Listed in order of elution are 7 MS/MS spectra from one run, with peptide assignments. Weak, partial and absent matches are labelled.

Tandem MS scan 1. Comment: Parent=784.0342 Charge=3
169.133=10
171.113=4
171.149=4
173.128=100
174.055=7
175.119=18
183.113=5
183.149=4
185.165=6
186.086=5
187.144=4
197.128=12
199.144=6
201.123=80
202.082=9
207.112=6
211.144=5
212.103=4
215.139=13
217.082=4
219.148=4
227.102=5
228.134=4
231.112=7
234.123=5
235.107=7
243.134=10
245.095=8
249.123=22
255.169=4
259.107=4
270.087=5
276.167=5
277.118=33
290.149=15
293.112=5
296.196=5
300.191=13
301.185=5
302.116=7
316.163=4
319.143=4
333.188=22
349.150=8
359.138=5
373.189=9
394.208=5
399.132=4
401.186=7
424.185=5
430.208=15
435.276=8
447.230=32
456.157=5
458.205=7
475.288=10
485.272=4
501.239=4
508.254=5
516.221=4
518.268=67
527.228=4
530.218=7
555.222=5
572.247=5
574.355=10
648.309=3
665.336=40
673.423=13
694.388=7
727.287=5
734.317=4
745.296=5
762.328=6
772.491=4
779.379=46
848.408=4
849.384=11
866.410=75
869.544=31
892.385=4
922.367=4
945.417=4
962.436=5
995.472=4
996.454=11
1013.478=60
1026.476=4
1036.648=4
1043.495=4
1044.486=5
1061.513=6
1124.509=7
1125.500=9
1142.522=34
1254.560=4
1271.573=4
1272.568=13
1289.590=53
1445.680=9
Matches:
#1 TVVW(kyn)NGPM(ox)GVFEFSNFANGTR | leaning
Observed mass: 2349.081 Da
Annotation: 171.149 (internal VV-CO); 173.128 (a2); 175.119 (y1); 183.113 (b2-H2O); 186.086 (internal AN); 199.144 (internal VV); 201.123 (b2); 202.082 (internal SN); 207.112 (internal FS-CO); 235.107 (internal FS); 245.095 (internal PM(ox)); 249.123 (internal FE-CO); 259.107 (internal FE-H2O); 276.167 (y2); 277.118 (internal FE); 290.149 (internal VW(kyn)); 300.191 (b3); 302.116 (internal GPM(ox)); 316.163 (y3-NH3); 333.188 (y3); 349.150 (internal FSN); 359.138 (internal GPM(ox)G); 401.186 (internal PM(ox)GV); 424.185 (internal FEF); 430.208 (y4-NH3); 447.230 (y4); 501.239 (y5-NH3); 518.268 (y5); 648.309 (y6-NH3); 665.336 (y6); 779.379 (y7); 848.408 (y8-H2O); 849.384 (y8-NH3); 866.410 (y8); 945.417 (b9-NH3); 962.436 (b9); 995.472 (y9-H2O); 996.454 (y9-NH3); 1013.478 (y9); 1043.495 (b10-H2O); 1044.486 (b10-NH3); 1061.513 (b10); 1124.509 (y10-H2O); 1125.500 (y10-NH3); 1142.522 (y10); 1271.573 (y11-H2O); 1272.568 (y11-NH3); 1289.590 (y11); 1445.680 (y13)

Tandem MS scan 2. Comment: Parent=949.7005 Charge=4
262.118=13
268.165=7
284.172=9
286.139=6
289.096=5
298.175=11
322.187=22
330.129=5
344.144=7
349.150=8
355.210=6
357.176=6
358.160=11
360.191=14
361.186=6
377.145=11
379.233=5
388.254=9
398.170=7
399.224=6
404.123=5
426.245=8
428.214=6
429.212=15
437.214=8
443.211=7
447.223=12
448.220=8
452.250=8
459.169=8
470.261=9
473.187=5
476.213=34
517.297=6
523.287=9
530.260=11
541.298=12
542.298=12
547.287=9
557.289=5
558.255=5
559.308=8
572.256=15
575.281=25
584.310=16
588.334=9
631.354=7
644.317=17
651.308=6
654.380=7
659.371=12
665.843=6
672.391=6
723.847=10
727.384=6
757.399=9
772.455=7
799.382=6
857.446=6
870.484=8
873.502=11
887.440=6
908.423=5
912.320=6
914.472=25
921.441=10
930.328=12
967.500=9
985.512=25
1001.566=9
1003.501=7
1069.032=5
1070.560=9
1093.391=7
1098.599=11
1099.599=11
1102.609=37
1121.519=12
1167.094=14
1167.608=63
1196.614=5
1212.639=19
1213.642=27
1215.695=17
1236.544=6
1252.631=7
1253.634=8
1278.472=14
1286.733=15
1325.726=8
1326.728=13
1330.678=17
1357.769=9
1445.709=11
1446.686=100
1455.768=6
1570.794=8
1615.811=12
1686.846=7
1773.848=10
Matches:
#1 SYFC(cam)QDEYGQIAPVYSISAGLDYPGVGPEHAYLK picked at isotope +1 | fairly confident
Modified residues: carbamidomethylation on C4
Formula: C174H248N40O54S
Observed mass: 3794.773 Da (M+1 peak)
Residues the ladder does not order: S1-F3, C4-E7, G9-Q10, I11-A12, P13-V14, Y15-I17, G20-L21, G25-V26, P28-E29, H30-K34
Annotation: 268.165 (internal APV); 286.139 (internal GLD); 349.150 (internal YGQ); 357.176 (internal AGLD); 360.191 (internal PVY); 398.170 (b3); 404.123 (internal C(cam)QD); 447.223 (internal PVYS); 584.310 (y11++); 631.354 (y5); 665.843 (y12++); 857.446 (y7); 887.440 (y17++); 912.320 (b7-H2O); 914.472 (y8); 930.328 (b7); 1069.032 (y20++); 1070.560 (y10); 1093.391 (b8); 1167.094 (y22++); 1167.608 (y11); 1278.472 (b10); 1330.678 (y12); 1445.709 (y13); 1615.811 (y15); 1686.846 (y16)

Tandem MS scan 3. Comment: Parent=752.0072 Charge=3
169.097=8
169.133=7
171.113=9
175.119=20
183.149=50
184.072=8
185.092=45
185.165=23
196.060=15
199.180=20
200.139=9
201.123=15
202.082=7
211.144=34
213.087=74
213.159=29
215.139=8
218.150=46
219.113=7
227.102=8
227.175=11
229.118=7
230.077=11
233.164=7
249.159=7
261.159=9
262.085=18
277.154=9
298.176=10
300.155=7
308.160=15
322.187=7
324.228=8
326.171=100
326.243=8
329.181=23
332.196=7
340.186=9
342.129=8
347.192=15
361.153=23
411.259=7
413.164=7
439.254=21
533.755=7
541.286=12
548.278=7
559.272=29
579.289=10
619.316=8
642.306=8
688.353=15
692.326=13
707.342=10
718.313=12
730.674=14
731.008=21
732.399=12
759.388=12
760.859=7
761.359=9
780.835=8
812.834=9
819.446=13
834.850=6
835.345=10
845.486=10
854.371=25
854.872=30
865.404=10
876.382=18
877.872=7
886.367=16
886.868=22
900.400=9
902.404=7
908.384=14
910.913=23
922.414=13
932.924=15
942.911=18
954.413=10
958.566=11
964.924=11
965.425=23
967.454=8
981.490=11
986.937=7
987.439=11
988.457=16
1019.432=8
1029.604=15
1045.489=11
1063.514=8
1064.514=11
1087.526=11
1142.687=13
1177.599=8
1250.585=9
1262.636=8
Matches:
#1 DPIIFAMANPTPEIM(ox)PDEAK with a calcium ion in place of two protons (+37.947 Da) (unlocalised) | doubtful
#2 DPIIFAM(ox)ANPTPEIMPDEAK and a calcium ion in place of two protons (+37.947 Da), position not fixed by the fragments | doubtful
The doubt is over which residue is modified.
Observed mass: 2253.000 Da
Annotation under the best match: 185.092 (a2); 200.139 (y2-H2O); 201.123 (y2-NH3); 213.087 (b2); 218.150 (y2); 298.176 (a3); 308.160 (b3-H2O); 324.228 (internal PII); 326.171 (b3); 329.181 (y3-H2O); 332.196 (internal IFA); 342.129 (internal PDE); 347.192 (y3); 411.259 (a4); 413.164 (internal PDEA); 439.254 (b4); 559.272 (y5); 642.306 (y6-CH4SO); 730.674 (p-CH4SO+++); 731.008 (p-CH4SO+++ isotope); 834.850 (y15++); 835.345 (y15++ isotope); 876.382 (y16-CH4SO++); 908.384 (y16++); 932.924 (y17-CH4SO++); 964.924 (y17++); 965.425 (y17++ isotope); 1019.432 (y9-CH4SO)

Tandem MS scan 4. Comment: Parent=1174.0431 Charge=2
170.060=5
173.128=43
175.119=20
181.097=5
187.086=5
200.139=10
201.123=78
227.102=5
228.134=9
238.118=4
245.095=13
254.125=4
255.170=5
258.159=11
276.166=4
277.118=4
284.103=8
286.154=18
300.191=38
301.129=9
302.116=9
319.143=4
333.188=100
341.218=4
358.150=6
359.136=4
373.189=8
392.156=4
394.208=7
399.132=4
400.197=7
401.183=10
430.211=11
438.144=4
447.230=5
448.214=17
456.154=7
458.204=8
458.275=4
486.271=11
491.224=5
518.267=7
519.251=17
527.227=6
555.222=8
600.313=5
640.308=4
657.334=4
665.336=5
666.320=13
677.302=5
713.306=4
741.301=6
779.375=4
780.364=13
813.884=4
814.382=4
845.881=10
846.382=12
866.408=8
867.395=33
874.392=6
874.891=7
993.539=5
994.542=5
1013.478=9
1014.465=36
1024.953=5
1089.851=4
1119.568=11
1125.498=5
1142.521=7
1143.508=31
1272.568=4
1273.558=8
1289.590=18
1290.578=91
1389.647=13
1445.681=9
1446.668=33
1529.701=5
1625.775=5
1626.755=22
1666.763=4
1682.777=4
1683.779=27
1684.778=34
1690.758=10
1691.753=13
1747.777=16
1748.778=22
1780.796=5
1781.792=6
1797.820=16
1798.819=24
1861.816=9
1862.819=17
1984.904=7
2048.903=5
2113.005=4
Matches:
#1 TVVWNGPM(ox)GVFEFSNFAN(deam)GTR | fairly confident
Modified residues: oxidation on M8 and deamidation on N18
Formula: C106H151N27O32S
Precursor mass error: -1.0 ppm
Observed mass: 2346.072 Da
Residues the ladder does not order: T1-V2, P7-M8
Annotation: 173.128 (a2); 175.119 (y1); 201.123 (b2); 245.095 (internal PM(ox)); 258.159 (y2-H2O); 276.166 (y2); 277.118 (internal FE); 286.154 (internal VW); 300.191 (b3); 301.129 (internal WN); 302.116 (internal GPM(ox)); 333.188 (y3); 358.150 (internal WNG); 359.136 (internal GPM(ox)G); 400.197 (internal VWN); 401.183 (internal PM(ox)GV); 448.214 (y4); 458.275 (a4); 486.271 (b4); 519.251 (y5); 600.313 (b5); 640.308 (b6-NH3); 657.334 (b6); 666.320 (y6); 780.364 (y7); 813.884 (y15-CH4SO++); 814.382 (y15-CH4SO++ isotope); 845.881 (y15++); 846.382 (y15++ isotope); 867.395 (y8); 874.392 (y16++); 874.891 (y16++ isotope); 1014.465 (y9); 1125.498 (y10-H2O); 1143.508 (y10); 1272.568 (y11-H2O); 1273.558 (y11-NH3); 1290.578 (y11); 1389.647 (y12); 1446.668 (y13); 1529.701 (y14-CH4SO); 1626.755 (y15-CH4SO); 1683.779 (y16-CH4SO); 1684.778 (y16-CH4SO isotope); 1690.758 (y15); 1691.753 (y15 isotope); 1747.777 (y16); 1748.778 (y16 isotope); 1797.820 (y17-CH4SO); 1798.819 (y17-CH4SO isotope); 1861.816 (y17); 1862.819 (y17 isotope)

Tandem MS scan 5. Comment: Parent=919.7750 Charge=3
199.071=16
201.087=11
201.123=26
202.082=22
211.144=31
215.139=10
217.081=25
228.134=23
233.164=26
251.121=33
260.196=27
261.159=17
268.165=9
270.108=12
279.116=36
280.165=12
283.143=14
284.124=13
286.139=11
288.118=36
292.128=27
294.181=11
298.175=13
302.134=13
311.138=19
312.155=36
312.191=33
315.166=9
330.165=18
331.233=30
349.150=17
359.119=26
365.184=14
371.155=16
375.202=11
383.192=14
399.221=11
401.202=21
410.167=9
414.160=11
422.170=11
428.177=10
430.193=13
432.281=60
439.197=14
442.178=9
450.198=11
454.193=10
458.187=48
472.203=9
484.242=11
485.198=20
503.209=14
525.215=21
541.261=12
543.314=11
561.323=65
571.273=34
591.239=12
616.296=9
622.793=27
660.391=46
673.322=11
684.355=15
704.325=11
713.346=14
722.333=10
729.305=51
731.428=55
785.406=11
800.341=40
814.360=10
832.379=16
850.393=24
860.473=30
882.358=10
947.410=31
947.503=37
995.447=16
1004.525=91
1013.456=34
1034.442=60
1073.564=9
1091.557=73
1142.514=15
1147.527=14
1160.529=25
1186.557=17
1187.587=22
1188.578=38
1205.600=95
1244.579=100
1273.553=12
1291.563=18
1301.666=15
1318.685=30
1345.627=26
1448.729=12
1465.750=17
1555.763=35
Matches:
#1 LSEATGYQYFMFLNSGSEAVETALK picked at isotope +1 | confident
Modified residues: none
Formula: C124H186N28O41S
Observed mass: 2756.303 Da (M+1 peak)
Residues the ladder does not order: L1-S2, T5-Y7, L24-K25
Annotation: 199.071 (internal SE-H2O); 201.087 (internal EA); 201.123 (b2); 202.082 (internal NS); 217.081 (internal SE); 228.134 (internal LN); 233.164 (internal FL-CO); 251.121 (internal FM-CO); 260.196 (y2); 261.159 (internal FL); 270.108 (internal SEA-H2O); 279.116 (internal FM); 283.143 (internal YF-CO); 284.124 (internal EAT-H2O); 288.118 (internal SEA); 292.128 (internal YQ); 302.134 (internal EAT); 311.138 (internal YF); 312.155 (b3-H2O); 315.166 (internal LNS); 330.165 (b3); 331.233 (y3); 349.150 (internal GYQ); 375.202 (internal FLN); 383.192 (b4-H2O); 401.202 (b4); 432.281 (y4); 439.197 (internal QYF); 442.178 (internal YFM); 450.198 (internal TGYQ); 484.242 (b5-H2O); 541.261 (b6-H2O); 543.314 (y5-H2O); 561.323 (y5); 660.391 (y6); 704.325 (b7-H2O); 722.333 (b7); 731.428 (y7); 832.379 (b8-H2O); 850.393 (b8); 860.473 (y8); 947.503 (y9); 995.447 (b9-H2O); 1004.525 (y10); 1013.456 (b9); 1091.557 (y11); 1142.514 (b10-H2O); 1160.529 (b10); 1187.587 (y12-H2O); 1188.578 (y12-NH3); 1205.600 (y12); 1273.553 (b11-H2O); 1291.563 (b11); 1301.666 (y13-NH3); 1318.685 (y13); 1448.729 (y14-NH3); 1465.750 (y14)

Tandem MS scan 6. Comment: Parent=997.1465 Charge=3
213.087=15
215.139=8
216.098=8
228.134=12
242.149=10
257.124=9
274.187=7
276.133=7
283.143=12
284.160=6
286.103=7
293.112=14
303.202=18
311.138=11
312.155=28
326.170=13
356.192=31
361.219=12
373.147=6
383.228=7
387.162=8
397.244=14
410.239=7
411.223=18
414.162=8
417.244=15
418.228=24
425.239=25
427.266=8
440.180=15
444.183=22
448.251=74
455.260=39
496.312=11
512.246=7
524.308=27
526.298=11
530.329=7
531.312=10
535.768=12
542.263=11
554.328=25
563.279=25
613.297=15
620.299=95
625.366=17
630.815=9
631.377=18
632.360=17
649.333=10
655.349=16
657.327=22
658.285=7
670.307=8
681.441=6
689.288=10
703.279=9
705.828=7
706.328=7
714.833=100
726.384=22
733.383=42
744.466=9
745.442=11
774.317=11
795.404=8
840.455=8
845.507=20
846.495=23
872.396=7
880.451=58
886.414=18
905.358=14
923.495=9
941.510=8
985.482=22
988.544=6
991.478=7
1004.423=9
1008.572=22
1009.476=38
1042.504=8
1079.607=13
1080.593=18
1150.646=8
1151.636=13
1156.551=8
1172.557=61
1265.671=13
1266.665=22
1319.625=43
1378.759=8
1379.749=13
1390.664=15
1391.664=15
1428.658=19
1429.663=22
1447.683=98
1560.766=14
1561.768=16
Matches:
#1 LPDVVMAC(cam)VGGGSNAIGAFYEFIGDSSVR picked at isotope +1 | confident
Modified residues: carbamidomethylation on C8
Formula: C131H202N34O42S2
Observed mass: 2988.418 Da (M+1 peak)
Residues the ladder does not order: L1-D3, S13-A15, Y20-E21, V28-R29
Annotation: 213.087 (internal PD); 242.149 (internal AIG); 274.187 (y2); 276.133 (internal GAF); 283.143 (internal FY-CO); 293.112 (internal YE); 311.138 (internal FY); 312.155 (internal PDV); 326.170 (b3); 356.192 (internal NAIG); 361.219 (y3); 397.244 (a4); 411.223 (internal PDVV); 425.239 (b4); 440.180 (internal FYE); 448.251 (y4); 496.312 (a5); 524.308 (b5); 542.263 (internal PDVVM); 563.279 (y5); 613.297 (internal PDVVMA); 620.299 (y6); 655.349 (b6); 726.384 (b7); 733.383 (y7); 880.451 (y8); 886.414 (b8); 985.482 (b9); 991.478 (y9-H2O); 1042.504 (b10); 1156.551 (b12); 1172.557 (y10); 1319.625 (y11); 1390.664 (y12); 1391.664 (y12 isotope); 1428.658 (b15); 1429.663 (y13-H2O); 1447.683 (y13); 1560.766 (y14); 1561.768 (y14 isotope)

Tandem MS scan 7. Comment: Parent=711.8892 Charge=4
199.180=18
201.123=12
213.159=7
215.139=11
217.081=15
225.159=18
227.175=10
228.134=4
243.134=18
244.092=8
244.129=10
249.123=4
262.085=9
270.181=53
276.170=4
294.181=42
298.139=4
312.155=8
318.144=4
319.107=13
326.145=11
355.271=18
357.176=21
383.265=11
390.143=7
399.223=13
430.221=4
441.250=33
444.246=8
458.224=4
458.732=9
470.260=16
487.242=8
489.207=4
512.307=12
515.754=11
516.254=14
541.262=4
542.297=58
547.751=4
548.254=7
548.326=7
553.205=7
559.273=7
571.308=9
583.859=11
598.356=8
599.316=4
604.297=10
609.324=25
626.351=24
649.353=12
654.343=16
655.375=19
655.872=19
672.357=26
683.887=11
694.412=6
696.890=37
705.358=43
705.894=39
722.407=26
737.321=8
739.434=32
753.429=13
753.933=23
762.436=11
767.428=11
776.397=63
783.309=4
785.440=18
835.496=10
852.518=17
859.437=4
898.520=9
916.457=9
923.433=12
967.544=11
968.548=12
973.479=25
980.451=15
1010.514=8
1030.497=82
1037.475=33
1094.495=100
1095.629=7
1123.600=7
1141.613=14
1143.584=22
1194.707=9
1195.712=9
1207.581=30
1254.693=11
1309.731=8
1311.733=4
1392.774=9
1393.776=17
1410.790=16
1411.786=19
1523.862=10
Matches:
#1 IGVIENLIDKVDTLIIGGGM(ox)AYTFFK picked at isotope +1 | confident
Modified residues: oxidation on M20
Formula: C132H211N29O38S
Observed mass: 2843.528 Da (M+1 peak)
Residues the ladder does not order: I1-V3, F25-K26
Annotation: 199.180 (internal LI-CO); 213.159 (internal VI); 215.139 (internal TL); 217.081 (internal DT); 227.175 (internal LI); 228.134 (internal NL); 243.134 (internal IE); 244.092 (internal EN); 244.129 (internal DK); 249.123 (internal TF); 262.085 (internal GGM(ox)); 270.181 (b3); 276.170 (y2-H2O); 294.181 (y2); 319.107 (internal GGGM(ox)); 355.271 (a4); 357.176 (internal IEN); 383.265 (b4); 399.223 (internal GVIE); 441.250 (y3); 444.246 (internal KVDT); 458.224 (internal DKVD); 470.260 (internal IENL); 512.307 (b5); 515.754 (y10-CH4SO++); 516.254 (y10-CH4SO++ isotope); 542.297 (y4); 547.751 (y10++); 548.254 (y10++ isotope); 548.326 (b10++); 598.356 (a6); 604.297 (y11++); 609.324 (b6-NH3); 626.351 (b6); 655.375 (b12++); 655.872 (b12++ isotope); 696.890 (b13-H2O++); 705.358 (y5); 705.894 (b13++); 722.407 (b7-NH3); 739.434 (b7); 753.429 (b14-H2O++); 753.933 (b14-H2O++ isotope); 762.436 (b14++); 776.397 (y6); 835.496 (b8-NH3); 852.518 (b8); 859.437 (y7-CH4SO); 916.457 (y8-CH4SO); 923.433 (y7); 967.544 (b9); 968.548 (b9 isotope); 973.479 (y9-CH4SO); 980.451 (y8); 1030.497 (y10-CH4SO); 1037.475 (y9); 1094.495 (y10); 1143.584 (y11-CH4SO); 1194.707 (b11); 1195.712 (b11 isotope); 1207.581 (y11); 1309.731 (b12); 1392.774 (b13-H2O); 1393.776 (b13-H2O isotope); 1410.790 (b13); 1411.786 (b13 isotope); 1523.862 (b14)

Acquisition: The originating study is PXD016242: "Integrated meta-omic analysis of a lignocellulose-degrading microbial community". Experimental condition: organism: SEM1b microbial consortium (Ruminiclostridium thermocellum, Coprothermobacter proteolyticus, Methanothermobacter thermautotrophicus and others); material: cells from culture; medium: spruce cellulose medium; time: 18 h. Proteolytic enzyme: trypsin. The fragmentation method was HCD, and the measurements were made on Q Exactive.